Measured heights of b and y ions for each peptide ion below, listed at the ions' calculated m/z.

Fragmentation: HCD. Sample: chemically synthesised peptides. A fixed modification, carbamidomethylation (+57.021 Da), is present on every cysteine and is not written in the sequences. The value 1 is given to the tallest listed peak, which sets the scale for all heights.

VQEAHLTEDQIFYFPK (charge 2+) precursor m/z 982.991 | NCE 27
147.113 | 0.07 (y1)
228.134 | 0.17 (b2)
244.166 | 1.00 (y2)
357.177 | 0.15 (b3)
391.234 | 0.41 (y3)
428.214 | 0.08 (b4)
554.297 | 0.15 (y4)
565.273 | 0.34 (b5)
576.270 | 0.18 (b10^2+)
632.812 | 0.18 (b11^2+)
678.357 | 0.43 (b6)
701.366 | 0.17 (y5)
706.346 | 0.13 (b12^2+)
769.388 | 0.30 (y12^2+)
779.405 | 0.11 (b7)
787.878 | 0.06 (b13^2+)
804.906 | 0.16 (y13^2+)
814.450 | 0.04 (y6)
861.412 | 0.02 (b14^2+)
869.428 | 0.18 (y14^2+)
908.447 | 0.08 (b8)
933.457 | 0.05 (y15^2+)
942.508 | 0.11 (y7)
1023.474 | 0.14 (b9)
1057.535 | 0.09 (y8)
1151.533 | 0.17 (b10)
1186.578 | 0.11 (y9)
1264.617 | 0.21 (b11)
1287.626 | 0.47 (y10)
1400.710 | 0.27 (y11)
1411.685 | 0.19 (b12)
1537.769 | 0.18 (y12)
1574.749 | 0.21 (b13)
1608.806 | 0.06 (y13)
1721.817 | 0.29 (b14)
1737.848 | 0.05 (y14)

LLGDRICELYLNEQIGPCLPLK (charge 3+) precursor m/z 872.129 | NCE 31
147.113 | 0.14 (y1)
227.175 | 0.10 (b2)
357.250 | 0.52 (y3)
364.212 | 0.04 (y6^2+)
392.723 | 0.06 (y7^2+)
470.334 | 0.08 (y4)
479.245 | 0.09 (b8^2+)
535.787 | 0.10 (b9^2+)
617.318 | 0.09 (b10^2+)
673.860 | 0.06 (b11^2+)
727.417 | 0.33 (y6)
784.439 | 1.00 (y7)
795.403 | 0.15 (b13^2+)
828.440 | 0.06 (b7)
859.433 | 0.05 (b14^2+)
897.523 | 0.38 (y8)
957.482 | 0.20 (b8)
1025.581 | 0.07 (y9)
1070.566 | 0.37 (b9)
1108.582 | 0.05 (y18^2+)
1154.624 | 0.12 (y10)
1233.630 | 0.44 (b10)
1234.637 | 0.24 (b21^2+)
1268.667 | 0.11 (y11)
1346.714 | 0.20 (b11)
1460.757 | 0.07 (b12)
1589.799 | 0.07 (b13)

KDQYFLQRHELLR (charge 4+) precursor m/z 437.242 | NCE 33
175.119 | 0.34 (y1)
186.598 | 0.01 (b3^2+)
201.147 | 0.01 (y3^2+)
244.129 | 0.09 (b2)
288.203 | 0.21 (y2)
317.854 | 0.01 (y7^3+)
334.198 | 0.04 (y5^2+)
355.549 | 0.07 (y8^3+)
372.188 | 0.09 (b3)
401.287 | 0.17 (y3)
404.572 | 0.04 (y9^3+)
406.212 | 0.02 (b9^3+)
412.248 | 0.13 (y6^2+)
449.226 | 0.01 (b10^3+)
458.926 | 0.02 (y10^3+)
476.278 | 0.75 (y7^2+)
501.612 | 0.01 (y11^3+)
530.330 | 0.12 (y4)
532.820 | 1.00 (y8^2+)
535.251 | 0.14 (b4)
539.955 | 0.03 (y12^3+)
540.285 | 0.05 (b8^2+)
606.354 | 0.38 (y9^2+)
608.815 | 0.02 (b9^2+)
667.389 | 0.08 (y5)
682.320 | 0.04 (b5)
687.886 | 0.20 (y10^2+)
795.404 | 0.01 (b6)

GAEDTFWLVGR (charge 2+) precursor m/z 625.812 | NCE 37
129.066 | 0.41 (b2)
175.119 | 0.21 (y1)
232.140 | 0.57 (y2)
258.108 | 0.09 (b3)
331.209 | 0.45 (y3)
373.135 | 0.06 (b4)
444.293 | 0.66 (y4)
474.183 | 0.06 (b5)
621.251 | 0.01 (b6)
630.372 | 1.00 (y5)
777.441 | 0.61 (y6)
807.331 | 0.01 (b7)
878.488 | 0.43 (y7)
920.415 | 0.01 (b8)
993.515 | 0.41 (y8)
1122.558 | 0.13 (y9)

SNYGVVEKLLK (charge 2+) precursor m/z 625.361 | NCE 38
147.113 | 0.21 (y1)
202.082 | 1.00 (b2)
260.197 | 0.15 (y2)
365.146 | 0.08 (b3)
365.247 | 0.02 (y6^2+)
373.281 | 0.15 (y3)
414.781 | 0.02 (y7^2+)
422.167 | 0.09 (b4)
443.292 | 0.03 (y8^2+)
501.376 | 0.19 (y4)
521.235 | 0.04 (b5)
524.824 | 0.05 (y9^2+)
581.845 | 0.01 (y10^2+)
620.304 | 0.01 (b6)
630.419 | 0.17 (y5)
729.487 | 0.32 (y6)
749.346 | 0.01 (b7)
828.555 | 0.08 (y7)
877.441 | 0.01 (b8)
885.577 | 0.30 (y8)
990.525 | 0.03 (b9)
1048.640 | 0.10 (y9)

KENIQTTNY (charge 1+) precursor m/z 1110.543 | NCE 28
258.145 | 0.10 (b2)
296.124 | 0.08 (y2)
372.188 | 0.20 (b3)
397.172 | 0.07 (y3)
485.272 | 0.74 (b4)
498.219 | 0.07 (y4)
613.330 | 0.97 (b5)
626.278 | 0.28 (y5)
714.378 | 0.82 (b6)
739.362 | 0.12 (y6)
815.426 | 0.94 (b7)
853.405 | 0.07 (y7)
929.469 | 1.00 (b8)

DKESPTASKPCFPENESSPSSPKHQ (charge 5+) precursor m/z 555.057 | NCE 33
147.076 | 1.00 (y1)
187.090 | 0.01 (b3^2+)
244.129 | 0.29 (b2)
255.145 | 0.05 (y4^2+)
260.805 | 0.01 (y7^3+)
279.132 | 0.01 (b5^2+)
284.135 | 0.35 (y2)
298.661 | 0.04 (y5^2+)
329.656 | 0.04 (b6^2+)
342.177 | 0.07 (y6^2+)
365.174 | 0.01 (b7^2+)
373.172 | 0.23 (b3)
390.704 | 0.75 (y7^2+)
412.230 | 0.04 (y3)
434.220 | 0.18 (y8^2+)
460.204 | 0.43 (b4)
475.220 | 0.09 (y13^3+)
477.736 | 0.20 (y9^2+)
509.283 | 0.29 (y4)
542.257 | 0.11 (y10^2+)
557.257 | 0.04 (b5)
596.315 | 0.14 (y5)
599.278 | 0.19 (y11^2+)
601.280 | 0.17 (b11^2+)
658.304 | 0.07 (b6)
663.800 | 0.03 (y12^2+)
674.814 | 0.17 (b12^2+)
683.347 | 0.13 (y6)
705.325 | 0.02 (y19^3+)
712.326 | 0.10 (y13^2+)
729.341 | 0.06 (b7)
780.400 | 0.34 (y7)
787.861 | 0.03 (b14^2+)
816.373 | 0.04 (b8)
844.883 | 0.02 (b15^2+)
867.432 | 0.06 (y8)
914.402 | 0.01 (y16^2+)
954.464 | 0.07 (y9)